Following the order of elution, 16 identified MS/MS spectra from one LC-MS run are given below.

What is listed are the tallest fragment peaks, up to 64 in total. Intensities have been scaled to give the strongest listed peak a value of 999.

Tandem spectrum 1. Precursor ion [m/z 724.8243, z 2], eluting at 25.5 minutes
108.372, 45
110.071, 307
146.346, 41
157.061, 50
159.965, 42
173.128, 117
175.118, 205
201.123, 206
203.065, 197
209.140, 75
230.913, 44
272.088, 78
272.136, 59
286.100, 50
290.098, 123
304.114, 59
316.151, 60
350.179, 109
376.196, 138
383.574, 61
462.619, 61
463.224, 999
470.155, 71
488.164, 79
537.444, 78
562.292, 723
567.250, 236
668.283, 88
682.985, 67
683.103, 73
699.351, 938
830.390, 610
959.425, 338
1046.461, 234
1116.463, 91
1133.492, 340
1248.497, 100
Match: LSDSSEMHVSSNR
Reliability: 99%
Source protein: DUF4878 domain-containing protein (HMPREF9195_01816, A0AA87TED2)
Order not shown by the fragments: S11-N12
Ion assignments: 110.071 [Imm-H] | 173.128 [a2] | 175.118 [y1] | 201.123 [b2] | 203.065 [internal SD] | 272.088 [internal SDS-H2O] | 272.136 [y2-NH3] | 286.100 [internal SSE-H2O] | 290.098 [internal SDS] | 304.114 [internal SSE] | 316.151 [b3] | 350.179 [y6^2+] | 376.196 [y3] | 463.224 [y4] | 562.292 [y5] | 567.250 [y10^2+] | 668.283 [y12^2+] | 699.351 [y6] | 830.390 [y7] | 959.425 [y8] | 1046.461 [y9] | 1116.463 [y10-NH3] | 1133.492 [y10]

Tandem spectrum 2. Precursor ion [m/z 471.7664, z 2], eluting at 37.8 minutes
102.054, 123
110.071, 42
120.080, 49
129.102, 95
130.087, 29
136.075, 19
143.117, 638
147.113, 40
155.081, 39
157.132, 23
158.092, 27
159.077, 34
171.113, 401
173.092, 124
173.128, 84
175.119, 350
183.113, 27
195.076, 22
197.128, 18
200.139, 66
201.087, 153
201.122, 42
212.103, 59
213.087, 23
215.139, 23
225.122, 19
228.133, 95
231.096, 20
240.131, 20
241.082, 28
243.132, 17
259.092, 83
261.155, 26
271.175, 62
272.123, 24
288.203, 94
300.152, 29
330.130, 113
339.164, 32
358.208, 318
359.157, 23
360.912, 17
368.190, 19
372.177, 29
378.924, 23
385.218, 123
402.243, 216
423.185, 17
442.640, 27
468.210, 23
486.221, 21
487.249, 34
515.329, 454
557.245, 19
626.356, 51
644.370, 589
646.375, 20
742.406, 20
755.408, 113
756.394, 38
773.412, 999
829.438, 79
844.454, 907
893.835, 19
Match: ISGVDLPNK
Reliability: 90%
Source protein: Small ribosomal subunit protein uS13 (rpsM, A0AA87NNQ0)
Order not shown by the fragments: G3-L6
Ion assignments: 129.102 [y1-H2O] | 130.087 [y1-NH3] | 147.113 [y1] | 173.128 [a2] | 183.113 [b2-H2O] | 201.122 [b2] | 240.131 [b3-H2O] | 261.155 [y2] | 358.208 [y3] | 742.406 [y7] | 829.438 [y8]
Likely also present: VAEELNIR, 2+, precursor 472.26. Ions: 171.113 [b2] | 175.119 [y1] | 288.203 [y2] | 300.152 [b3] | 402.243 [y3] | 515.329 [y4] | 644.370 [y5] | 773.412 [y6] | 844.454 [y7]

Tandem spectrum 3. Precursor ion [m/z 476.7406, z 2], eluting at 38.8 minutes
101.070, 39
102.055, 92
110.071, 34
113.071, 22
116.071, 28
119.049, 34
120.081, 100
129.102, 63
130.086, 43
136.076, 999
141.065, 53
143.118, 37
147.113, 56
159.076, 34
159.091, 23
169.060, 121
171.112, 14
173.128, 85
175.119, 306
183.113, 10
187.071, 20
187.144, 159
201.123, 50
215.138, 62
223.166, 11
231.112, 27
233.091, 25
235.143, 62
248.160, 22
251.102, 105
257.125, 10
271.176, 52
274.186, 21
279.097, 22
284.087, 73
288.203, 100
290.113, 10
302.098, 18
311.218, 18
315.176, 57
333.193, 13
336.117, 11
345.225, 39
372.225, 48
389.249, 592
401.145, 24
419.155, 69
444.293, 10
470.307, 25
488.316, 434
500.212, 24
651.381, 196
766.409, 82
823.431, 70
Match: EGDYVTLR
Reliability: 99%
Source protein: Large ribosomal subunit protein uL2 (rplB, A0AA87NP29)
Order not shown by the fragments: none
Ion assignments: 102.055 [a1] | 136.076 [Imm-Y] | 159.076 [a2] | 169.060 [b2-H2O] | 173.128 [internal VT-CO] | 175.119 [y1] | 183.113 [internal VT-H2O] | 187.071 [b2] | 187.144 [internal TL-CO] | 201.123 [internal VT] | 215.138 [internal TL] | 251.102 [internal DY-CO] | 271.176 [y2-NH3] | 279.097 [internal DY] | 284.087 [b3-H2O] | 288.203 [y2] | 302.098 [b3] | 336.117 [internal GDY] | 372.225 [y3-NH3] | 389.249 [y3] | 470.307 [y4-H2O] | 488.316 [y4] | 651.381 [y5] | 766.409 [y6] | 823.431 [y7]

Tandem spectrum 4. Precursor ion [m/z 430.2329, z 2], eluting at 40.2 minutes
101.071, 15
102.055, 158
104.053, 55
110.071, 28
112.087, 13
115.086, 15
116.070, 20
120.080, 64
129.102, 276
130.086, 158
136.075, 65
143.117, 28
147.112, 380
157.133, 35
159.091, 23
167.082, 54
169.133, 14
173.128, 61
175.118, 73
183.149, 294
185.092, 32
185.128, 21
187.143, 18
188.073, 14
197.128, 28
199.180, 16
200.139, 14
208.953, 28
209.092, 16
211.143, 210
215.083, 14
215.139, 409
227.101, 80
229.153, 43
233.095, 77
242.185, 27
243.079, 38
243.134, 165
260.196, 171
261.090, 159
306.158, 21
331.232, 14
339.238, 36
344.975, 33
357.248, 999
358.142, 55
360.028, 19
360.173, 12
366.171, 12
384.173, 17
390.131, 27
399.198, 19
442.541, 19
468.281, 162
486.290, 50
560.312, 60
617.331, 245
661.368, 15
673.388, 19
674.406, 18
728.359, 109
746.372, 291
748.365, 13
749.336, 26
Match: IEMEPLK
Reliability: 99%
Source protein: Cytosol non-specific dipeptidase (HMPREF9195_00954, A0AA87TF44)
Order not shown by the fragments: none
Ion assignments: 102.055 [Imm-E] | 104.053 [Imm-M] | 129.102 [y1-H2O] | 130.086 [y1-NH3] | 147.112 [y1] | 183.149 [internal PL-CO] | 209.092 [internal EP-H2O] | 211.143 [internal PL] | 215.139 [a2] | 227.101 [internal EP] | 233.095 [internal EM-CO] | 242.185 [y2-H2O] | 243.079 [internal EM-H2O] | 243.134 [b2] | 260.196 [y2] | 261.090 [internal EM] | 339.238 [y3-H2O] | 357.248 [y3] | 358.142 [internal MEP] | 390.131 [internal EME] | 468.281 [y4-H2O] | 486.290 [y4] | 617.331 [y5] | 728.359 [y6-H2O] | 746.372 [y6]

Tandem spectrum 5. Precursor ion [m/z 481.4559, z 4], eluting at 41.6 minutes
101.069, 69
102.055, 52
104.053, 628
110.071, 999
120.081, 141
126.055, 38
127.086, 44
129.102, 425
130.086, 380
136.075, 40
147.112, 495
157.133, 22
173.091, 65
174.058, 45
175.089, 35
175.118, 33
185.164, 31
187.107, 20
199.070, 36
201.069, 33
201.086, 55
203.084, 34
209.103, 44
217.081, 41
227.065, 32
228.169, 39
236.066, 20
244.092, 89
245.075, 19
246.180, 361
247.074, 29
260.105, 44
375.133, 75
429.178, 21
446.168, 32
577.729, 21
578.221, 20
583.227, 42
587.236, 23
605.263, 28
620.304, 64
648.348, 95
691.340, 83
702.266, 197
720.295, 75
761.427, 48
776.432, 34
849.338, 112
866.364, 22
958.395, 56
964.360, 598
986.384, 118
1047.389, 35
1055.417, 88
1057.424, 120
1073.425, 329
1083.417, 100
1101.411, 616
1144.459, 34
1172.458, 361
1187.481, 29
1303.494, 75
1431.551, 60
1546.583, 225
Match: MDEDRADFDHAMQDVK
Reliability: 90%
Source protein: Elongation factor G (HMPREF9195_01723, A0AA87TE98)
Order not shown by the fragments: M1-D2, E3-H10, M12-D14
Ion assignments: 101.069 [Imm-Q] | 102.055 [Imm-E] | 104.053 [Imm-M] | 110.071 [Imm-H] | 120.081 [Imm-F] | 129.102 [y1-H2O] | 130.086 [y1-NH3] | 147.112 [y1] | 228.169 [y2-H2O] | 246.180 [y2] | 247.074 [b2] | 375.133 [internal MQD] | 446.168 [internal AMQD] | 620.304 [y5] | 691.340 [y6] | 1303.494 [b11]

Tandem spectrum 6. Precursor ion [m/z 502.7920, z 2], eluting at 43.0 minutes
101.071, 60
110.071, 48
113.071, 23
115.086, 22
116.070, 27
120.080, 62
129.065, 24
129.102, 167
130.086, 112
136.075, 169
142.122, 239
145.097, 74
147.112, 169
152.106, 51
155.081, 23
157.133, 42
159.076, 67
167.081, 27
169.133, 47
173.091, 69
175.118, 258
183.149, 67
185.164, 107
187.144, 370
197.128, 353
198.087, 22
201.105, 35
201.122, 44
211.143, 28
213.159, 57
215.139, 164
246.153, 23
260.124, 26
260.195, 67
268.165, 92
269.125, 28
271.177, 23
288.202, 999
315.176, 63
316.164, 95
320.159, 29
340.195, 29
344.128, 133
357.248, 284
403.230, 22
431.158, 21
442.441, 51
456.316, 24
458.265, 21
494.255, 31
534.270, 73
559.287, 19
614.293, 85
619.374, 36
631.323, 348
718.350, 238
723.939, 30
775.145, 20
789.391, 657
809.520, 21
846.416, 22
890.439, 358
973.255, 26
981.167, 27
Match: AGTGVYVPLK
Reliability: 90%
Source protein: DNA polymerase I (polA, A0AA87NNY8)
Order not shown by the fragments: A1-G2, T3-V5
Ion assignments: 101.071 [a2] | 129.065 [b2] | 129.102 [y1-H2O] | 130.086 [y1-NH3] | 136.075 [Imm-Y] | 147.112 [y1] | 260.195 [y2] | 269.125 [b4-H2O] | 357.248 [y3] | 456.316 [y4] | 458.265 [y9-H2O^2+] | 619.374 [y5]
Likely also present: ITASPMDLR, 2+, precursor 502.26. Ions: 175.118 [y1] | 215.139 [b2] | 288.202 [y2] | 403.230 [y3] | 534.270 [y4] | 631.323 [y5] | 718.350 [y6] | 789.391 [y7] | 890.439 [y8]

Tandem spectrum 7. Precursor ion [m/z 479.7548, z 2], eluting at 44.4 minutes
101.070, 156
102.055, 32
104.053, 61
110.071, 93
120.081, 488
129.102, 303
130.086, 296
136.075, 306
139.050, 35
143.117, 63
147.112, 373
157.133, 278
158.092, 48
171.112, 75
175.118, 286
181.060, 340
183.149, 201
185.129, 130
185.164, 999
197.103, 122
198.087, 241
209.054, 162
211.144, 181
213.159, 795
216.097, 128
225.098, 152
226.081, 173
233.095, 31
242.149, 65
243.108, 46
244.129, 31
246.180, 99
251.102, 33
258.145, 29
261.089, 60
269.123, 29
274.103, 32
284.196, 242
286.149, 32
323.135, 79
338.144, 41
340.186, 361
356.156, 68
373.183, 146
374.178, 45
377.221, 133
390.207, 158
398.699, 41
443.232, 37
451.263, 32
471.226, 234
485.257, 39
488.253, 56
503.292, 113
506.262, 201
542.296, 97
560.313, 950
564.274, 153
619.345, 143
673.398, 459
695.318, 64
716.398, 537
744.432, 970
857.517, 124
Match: QNPLEMVK
Reliability: 99%
Source protein: Methyl-accepting chemotaxis protein (HMPREF9195_00325, A0AA87NN47)
Order not shown by the fragments: Q1-N2
Ion assignments: 101.070 [a1] | 102.055 [Imm-E] | 104.053 [Imm-M] | 129.102 [y1-H2O] | 130.086 [y1-NH3] | 147.112 [y1] | 225.098 [b2-H2O] | 226.081 [b2-NH3] | 243.108 [b2] | 246.180 [y2] | 323.135 [b3-NH3] | 340.186 [internal PLE] | 377.221 [y3] | 471.226 [internal PLEM] | 488.253 [y4-H2O] | 506.262 [y4] | 564.274 [b5-H2O] | 619.345 [y5] | 695.318 [b6-H2O] | 716.398 [y6]
Likely also present: VLAIGISQR, 2+, precursor 478.80. Ions: 175.118 [y1] | 213.159 [b2] | 284.196 [b3] | 390.207 [y3] | 503.292 [y4] | 560.313 [y5] | 673.398 [y6] | 744.432 [y7] | 857.517 [y8]

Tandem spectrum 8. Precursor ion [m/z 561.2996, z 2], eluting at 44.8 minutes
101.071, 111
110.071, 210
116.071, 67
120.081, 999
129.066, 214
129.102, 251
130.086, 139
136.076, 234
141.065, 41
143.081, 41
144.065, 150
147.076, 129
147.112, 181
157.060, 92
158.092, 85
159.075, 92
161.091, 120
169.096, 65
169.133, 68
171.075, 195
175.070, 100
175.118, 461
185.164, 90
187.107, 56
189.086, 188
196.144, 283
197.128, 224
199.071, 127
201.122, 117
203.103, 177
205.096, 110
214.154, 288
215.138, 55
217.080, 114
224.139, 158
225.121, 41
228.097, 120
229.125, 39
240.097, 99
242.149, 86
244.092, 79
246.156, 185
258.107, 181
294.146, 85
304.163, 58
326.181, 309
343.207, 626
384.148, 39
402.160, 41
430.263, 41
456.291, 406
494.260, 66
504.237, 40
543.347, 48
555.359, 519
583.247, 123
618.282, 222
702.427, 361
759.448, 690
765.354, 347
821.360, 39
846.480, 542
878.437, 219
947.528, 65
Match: TGDQILSLM(+15.99)K
Reliability: 90%
Source protein: ABC transporter domain-containing protein (HMPREF9195_02079, A0AA87NKK6)
Order not shown by the fragments: T1-G2, D3-Q4, S7-L8
Ion assignments: 101.071 [Imm-Q] | 129.102 [y1-H2O] | 130.086 [y1-NH3] | 141.065 [b2-H2O] | 147.112 [y1] | 159.075 [b2] | 294.146 [y2] | 384.148 [b4-H2O] | 402.160 [b4] | 430.263 [y4-CH4SO] | 494.260 [y4] | 543.347 [y5-CH4SO]

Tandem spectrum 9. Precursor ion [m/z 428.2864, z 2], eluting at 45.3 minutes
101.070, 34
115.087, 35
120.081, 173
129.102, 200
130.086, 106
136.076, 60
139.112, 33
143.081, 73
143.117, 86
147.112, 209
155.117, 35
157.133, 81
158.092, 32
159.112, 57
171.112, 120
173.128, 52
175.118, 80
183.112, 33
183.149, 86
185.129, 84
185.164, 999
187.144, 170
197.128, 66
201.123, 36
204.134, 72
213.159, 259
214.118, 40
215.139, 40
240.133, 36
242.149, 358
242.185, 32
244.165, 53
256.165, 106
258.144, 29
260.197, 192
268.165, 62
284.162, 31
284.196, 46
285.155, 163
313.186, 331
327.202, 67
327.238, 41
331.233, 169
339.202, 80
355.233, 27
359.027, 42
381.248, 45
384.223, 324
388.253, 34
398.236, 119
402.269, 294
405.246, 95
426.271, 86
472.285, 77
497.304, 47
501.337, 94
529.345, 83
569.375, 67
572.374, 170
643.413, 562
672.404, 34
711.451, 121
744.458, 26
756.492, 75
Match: VLAAVAALK
Reliability: 99%
Source protein: Galactokinase (galK, A0AA87NSD9)
Order not shown by the fragments: none
Ion assignments: 115.087 [internal AA-CO] | 129.102 [y1-H2O] | 130.086 [y1-NH3] | 143.081 [internal AA] | 143.117 [internal AV-CO] | 147.112 [y1] | 157.133 [internal LA-CO] | 171.112 [internal AV] | 185.129 [internal LA] | 185.164 [a2] | 213.159 [b2] | 242.149 [internal AAV] | 242.185 [y2-H2O] | 256.165 [internal LAA] | 260.197 [y2] | 284.196 [b3] | 313.186 [internal AAVA] | 327.238 [a4] | 331.233 [y3] | 355.233 [b4] | 402.269 [y4] | 501.337 [y5] | 572.374 [y6] | 643.413 [y7] | 756.492 [y8]

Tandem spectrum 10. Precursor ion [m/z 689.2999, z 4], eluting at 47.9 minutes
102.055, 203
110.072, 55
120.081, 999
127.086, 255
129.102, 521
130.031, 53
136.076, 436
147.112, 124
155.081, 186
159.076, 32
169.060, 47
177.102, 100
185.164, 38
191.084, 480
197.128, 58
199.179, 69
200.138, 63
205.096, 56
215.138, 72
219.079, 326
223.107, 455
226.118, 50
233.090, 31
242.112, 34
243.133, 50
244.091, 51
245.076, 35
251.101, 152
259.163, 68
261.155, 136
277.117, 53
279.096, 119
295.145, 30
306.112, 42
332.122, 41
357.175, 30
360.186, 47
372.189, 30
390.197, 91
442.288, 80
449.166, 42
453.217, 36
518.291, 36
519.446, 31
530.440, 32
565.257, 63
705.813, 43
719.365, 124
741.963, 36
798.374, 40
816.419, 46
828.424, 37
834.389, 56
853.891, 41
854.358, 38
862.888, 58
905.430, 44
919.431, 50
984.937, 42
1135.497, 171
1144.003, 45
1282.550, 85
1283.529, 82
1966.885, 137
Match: M(+15.99)ASYDGFELENAKFDDADSNKEGGK
Reliability: 99%
Source protein: Flagellar filament outer layer protein FlaA (HMPREF9195_00014, A0AA87NNU0)
Order not shown by the fragments: M1-A2, Y4-F7, E10-K13, F14-D16, S19-N20
Ion assignments: 102.055 [Imm-E] | 120.081 [Imm-F] | 129.102 [y1-H2O] | 136.076 [Imm-Y] | 147.112 [y1] | 155.081 [b2-CH4SO] | 159.076 [internal AS] | 177.102 [internal GF-CO] | 191.084 [a2] | 200.138 [internal AK] | 205.096 [internal GF] | 215.138 [internal EL-CO] | 219.079 [b2] | 223.107 [internal SY-CO] | 233.090 [internal SY-H2O] | 242.112 [b3-CH4SO] | 243.133 [internal EL] | 244.091 [internal EN] | 251.101 [internal SY] | 261.155 [y3] | 277.117 [internal FE] | 279.096 [internal YD] | 306.112 [b3] | 357.175 [internal LEN] | 360.186 [y7^2+] | 372.189 [y4-H2O] | 390.197 [y4] | 449.166 [internal DGFE] | 453.217 [y9^2+] | 518.291 [y5] | 719.365 [y7] | 834.389 [y8] | 862.888 [y16^2+] | 905.430 [y9] | 919.431 [y17^2+] | 1282.550 [y12] | 1966.885 [y18]

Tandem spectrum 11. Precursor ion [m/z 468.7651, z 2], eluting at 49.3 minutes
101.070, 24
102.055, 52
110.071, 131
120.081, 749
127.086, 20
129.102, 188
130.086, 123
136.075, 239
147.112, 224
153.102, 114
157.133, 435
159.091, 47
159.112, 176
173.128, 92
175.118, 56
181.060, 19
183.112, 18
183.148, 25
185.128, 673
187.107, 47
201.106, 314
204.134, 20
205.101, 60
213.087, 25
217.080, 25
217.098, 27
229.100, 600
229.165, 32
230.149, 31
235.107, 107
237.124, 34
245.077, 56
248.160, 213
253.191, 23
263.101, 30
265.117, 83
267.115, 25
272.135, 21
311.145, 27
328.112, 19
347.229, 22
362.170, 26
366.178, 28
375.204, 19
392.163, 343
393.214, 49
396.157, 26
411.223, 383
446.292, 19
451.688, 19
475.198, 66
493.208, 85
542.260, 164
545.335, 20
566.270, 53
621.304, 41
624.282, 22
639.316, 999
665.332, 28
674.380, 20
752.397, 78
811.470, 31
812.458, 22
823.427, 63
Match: IAIPMYTK
Reliability: 99%
Source protein: Uncharacterized protein (HMPREF9195_01223, A0AA87NUK7)
Order not shown by the fragments: I1-A2
Ion assignments: 129.102 [y1-H2O] | 130.086 [y1-NH3] | 136.075 [Imm-Y] | 147.112 [y1] | 157.133 [a2] | 185.128 [b2] | 201.106 [internal PM-CO] | 229.100 [internal PM] | 230.149 [y2-H2O] | 237.124 [internal YT-CO] | 248.160 [y2] | 265.117 [internal YT] | 392.163 [internal PMY] | 393.214 [y3-H2O] | 396.157 [internal MYT] | 411.223 [y3] | 493.208 [internal PMYT] | 542.260 [y4] | 621.304 [y5-H2O] | 639.316 [y5] | 752.397 [y6]

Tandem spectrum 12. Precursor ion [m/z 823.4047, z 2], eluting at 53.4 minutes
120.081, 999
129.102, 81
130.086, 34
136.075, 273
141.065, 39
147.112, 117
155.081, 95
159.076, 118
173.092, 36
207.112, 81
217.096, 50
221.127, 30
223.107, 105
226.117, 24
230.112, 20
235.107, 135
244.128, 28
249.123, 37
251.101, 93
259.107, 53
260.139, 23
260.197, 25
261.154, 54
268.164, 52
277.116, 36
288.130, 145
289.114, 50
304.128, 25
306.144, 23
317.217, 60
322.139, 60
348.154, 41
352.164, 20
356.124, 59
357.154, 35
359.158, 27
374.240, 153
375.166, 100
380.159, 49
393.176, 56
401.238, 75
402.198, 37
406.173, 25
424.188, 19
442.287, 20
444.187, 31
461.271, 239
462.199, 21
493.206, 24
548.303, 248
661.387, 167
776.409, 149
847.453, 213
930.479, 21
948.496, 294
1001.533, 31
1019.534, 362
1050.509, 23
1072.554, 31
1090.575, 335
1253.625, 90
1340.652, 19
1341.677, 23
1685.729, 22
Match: GTFSYAATADLSSGGIK
Reliability: 99%
Source protein: Zn-dependent protease (HMPREF9195_00437, A0AA87NUG7)
Order not shown by the fragments: G1-T2
Ion assignments: 120.081 [Imm-F] | 129.102 [y1-H2O] | 130.086 [y1-NH3] | 136.075 [Imm-Y] | 141.065 [b2-H2O] | 147.112 [y1] | 155.081 [internal AT-H2O] | 159.076 [b2] | 173.092 [internal AT] | 207.112 [internal FS-CO] | 217.096 [internal FS-H2O] | 221.127 [internal TF-CO] | 223.107 [internal SY-CO] | 226.117 [internal AAT-H2O] | 235.107 [internal FS] | 244.128 [internal AAT] | 249.123 [internal TF] | 251.101 [internal SY] | 260.197 [y2] | 288.130 [b3-H2O] | 289.114 [internal SSGG] | 304.128 [internal SYA-H2O] | 306.144 [b3] | 317.217 [y3] | 322.139 [internal SYA] | 359.158 [internal ATAD] | 374.240 [y4] | 375.166 [b4-H2O] | 393.176 [b4] | 461.271 [y5] | 548.303 [y6] | 661.387 [y7] | 776.409 [y8] | 847.453 [y9] | 930.479 [y10-H2O] | 948.496 [y10] | 1001.533 [y11-H2O] | 1019.534 [y11] | 1072.554 [y12-H2O] | 1090.575 [y12] | 1253.625 [y13]

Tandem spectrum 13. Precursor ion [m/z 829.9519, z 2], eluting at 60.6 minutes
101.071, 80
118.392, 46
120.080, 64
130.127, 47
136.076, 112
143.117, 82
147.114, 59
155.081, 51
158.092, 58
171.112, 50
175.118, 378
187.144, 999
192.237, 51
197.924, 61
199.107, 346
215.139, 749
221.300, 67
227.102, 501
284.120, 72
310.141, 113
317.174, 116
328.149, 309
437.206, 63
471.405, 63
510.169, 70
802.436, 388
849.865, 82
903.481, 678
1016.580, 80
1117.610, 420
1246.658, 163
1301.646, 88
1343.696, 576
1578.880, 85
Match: TITPETLTGLNTLER
Reliability: 99%
Source protein: Uncharacterized protein (HMPREF9195_00417, A0AA87NRQ8)
Order not shown by the fragments: T1-I2, G9-E14
Ion assignments: 143.117 [internal GL-CO] | 158.092 [y1-NH3] | 171.112 [internal GL] | 175.118 [y1] | 187.144 [a2] | 199.107 [internal TP] | 215.139 [b2] | 227.102 [internal PE] | 328.149 [internal TPE] | 802.436 [y7] | 903.481 [y8] | 1016.580 [y9] | 1117.610 [y10] | 1246.658 [y11] | 1343.696 [y12]

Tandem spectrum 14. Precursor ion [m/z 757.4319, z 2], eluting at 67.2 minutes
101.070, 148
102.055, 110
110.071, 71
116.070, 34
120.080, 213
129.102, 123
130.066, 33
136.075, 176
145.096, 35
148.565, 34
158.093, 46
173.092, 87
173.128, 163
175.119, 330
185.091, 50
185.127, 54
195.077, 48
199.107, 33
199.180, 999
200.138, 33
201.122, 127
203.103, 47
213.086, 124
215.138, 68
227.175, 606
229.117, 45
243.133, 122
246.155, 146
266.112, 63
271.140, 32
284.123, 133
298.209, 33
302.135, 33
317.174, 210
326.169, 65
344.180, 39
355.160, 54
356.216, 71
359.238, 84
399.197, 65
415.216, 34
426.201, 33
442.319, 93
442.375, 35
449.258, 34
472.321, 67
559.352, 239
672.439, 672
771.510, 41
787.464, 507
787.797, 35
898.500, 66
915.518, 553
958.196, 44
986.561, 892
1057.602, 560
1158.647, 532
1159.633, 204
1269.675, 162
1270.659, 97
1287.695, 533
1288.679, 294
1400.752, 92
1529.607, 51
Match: ILETAAQDLSLLAR
Reliability: 99%
Source protein: ATPase BadF/BadG/BcrA/BcrD type domain-containing protein (HMPREF9195_01517, A0AA87TG50)
Order not shown by the fragments: none
Ion assignments: 101.070 [Imm-Q] | 102.055 [Imm-E] | 145.096 [internal TA-CO] | 158.093 [y1-NH3] | 173.092 [internal TA] | 173.128 [internal LS-CO] | 175.119 [y1] | 185.127 [internal LA] | 199.180 [a2] | 201.122 [internal LS] | 215.138 [internal LE-CO] | 227.175 [b2] | 229.117 [internal DL] | 243.133 [internal LE] | 246.155 [y2] | 271.140 [internal AAQ] | 284.123 [internal ETA-H2O] | 298.209 [internal LLA] | 302.135 [internal ETA] | 326.169 [internal LET-H2O] | 344.180 [internal LET] | 356.216 [b3] | 359.238 [y3] | 415.216 [internal LETA] | 449.258 [y8-H2O^2+] | 472.321 [y4] | 559.352 [y5] | 672.439 [y6] | 787.464 [y7] | 898.500 [y8-NH3] | 915.518 [y8] | 986.561 [y9] | 1057.602 [y10] | 1158.647 [y11] | 1269.675 [y12-H2O] | 1270.659 [y12-NH3] | 1287.695 [y12]

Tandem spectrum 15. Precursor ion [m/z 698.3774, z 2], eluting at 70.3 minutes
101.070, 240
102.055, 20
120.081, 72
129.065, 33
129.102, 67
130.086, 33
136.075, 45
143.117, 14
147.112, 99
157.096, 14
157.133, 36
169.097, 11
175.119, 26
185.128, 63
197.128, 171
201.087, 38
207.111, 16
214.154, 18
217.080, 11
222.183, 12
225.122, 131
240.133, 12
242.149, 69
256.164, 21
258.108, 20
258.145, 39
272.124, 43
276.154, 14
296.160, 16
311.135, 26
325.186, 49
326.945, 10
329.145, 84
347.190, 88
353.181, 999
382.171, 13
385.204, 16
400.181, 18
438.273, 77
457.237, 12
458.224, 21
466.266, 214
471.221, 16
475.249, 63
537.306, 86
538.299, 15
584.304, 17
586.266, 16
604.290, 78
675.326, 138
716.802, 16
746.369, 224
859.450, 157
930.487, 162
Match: (-17.03)-QLQIALAAEQAEK
Reliability: 99%
Source protein: Lipoprotein (HMPREF9195_00358, A0AA87NT64)
Order not shown by the fragments: Q1-L2
Ion assignments: 101.070 [Imm-Q] | 102.055 [Imm-E] | 129.102 [y1-H2O] | 130.086 [y1-NH3] | 147.112 [y1] | 157.133 [internal IA-CO] | 185.128 [internal IA] | 197.128 [a2] | 201.087 [internal AE] | 207.111 [b2-H2O] | 214.154 [internal LQ-CO] | 225.122 [b2] | 242.149 [internal LQ] | 256.164 [internal ALA] | 258.108 [internal EQ] | 258.145 [y2-H2O] | 272.124 [internal AAE] | 276.154 [y2] | 311.135 [internal AEQ-H2O] | 325.186 [a3] | 329.145 [internal AEQ] | 347.190 [y3] | 353.181 [b3] | 385.204 [internal LAAE] | 400.181 [internal AAEQ] | 438.273 [a4] | 457.237 [y4-H2O] | 458.224 [y4-NH3] | 466.266 [b4] | 475.249 [y4] | 537.306 [b5] | 604.290 [y5] | 675.326 [y6] | 746.369 [y7] | 859.450 [y8] | 930.487 [y9]

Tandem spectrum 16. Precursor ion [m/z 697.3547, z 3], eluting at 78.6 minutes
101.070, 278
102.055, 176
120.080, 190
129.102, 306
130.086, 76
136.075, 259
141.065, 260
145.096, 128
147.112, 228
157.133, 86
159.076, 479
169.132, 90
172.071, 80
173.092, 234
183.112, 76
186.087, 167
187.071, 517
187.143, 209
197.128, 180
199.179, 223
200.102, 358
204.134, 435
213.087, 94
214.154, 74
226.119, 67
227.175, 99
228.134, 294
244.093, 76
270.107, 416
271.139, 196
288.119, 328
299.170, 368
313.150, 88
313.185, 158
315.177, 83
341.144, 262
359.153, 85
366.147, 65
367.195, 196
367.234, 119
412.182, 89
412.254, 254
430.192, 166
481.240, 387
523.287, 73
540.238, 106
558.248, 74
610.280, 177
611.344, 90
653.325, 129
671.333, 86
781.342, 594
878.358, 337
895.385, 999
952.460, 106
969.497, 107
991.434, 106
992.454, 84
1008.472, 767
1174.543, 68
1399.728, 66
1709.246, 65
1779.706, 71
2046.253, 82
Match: GETAAQILNAIINGNENYGK
Reliability: 99%
Source protein: Arginine--tRNA ligase (argS, A0AA87TEW0)
Order not shown by the fragments: G1-E2, L8-A10, G14-N15
Ion assignments: 101.070 [Imm-Q] | 102.055 [Imm-E] | 129.102 [y1-H2O] | 130.086 [y1-NH3] | 136.075 [Imm-Y] | 145.096 [internal TA-CO] | 147.112 [y1] | 159.076 [a2] | 172.071 [internal NG] | 173.092 [internal TA] | 186.087 [internal NA] | 187.071 [b2] | 199.179 [internal IL-CO] | 200.102 [internal AQ] | 204.134 [y2] | 227.175 [internal IL] | 228.134 [internal LN] | 244.093 [internal NE] | 270.107 [b3-H2O] | 271.139 [internal AAQ] | 288.119 [b3] | 299.170 [internal LNA] | 313.185 [internal AQI] | 341.144 [b4-H2O] | 359.153 [b4] | 367.195 [y3] | 412.182 [b5-H2O] | 412.254 [internal ILNA] | 430.192 [b5] | 481.240 [y4] | 540.238 [b6-H2O] | 558.248 [b6] | 610.280 [y5] | 653.325 [b7-H2O] | 671.333 [b7] | 781.342 [y7] | 878.358 [y8-NH3] | 895.385 [y8] | 952.460 [b10-NH3] | 969.497 [b10] | 991.434 [y9-NH3] | 1008.472 [y9]

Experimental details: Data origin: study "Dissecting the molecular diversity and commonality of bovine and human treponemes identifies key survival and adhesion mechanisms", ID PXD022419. Digested with trypsin. The instrument in this experiment was Q Exactive.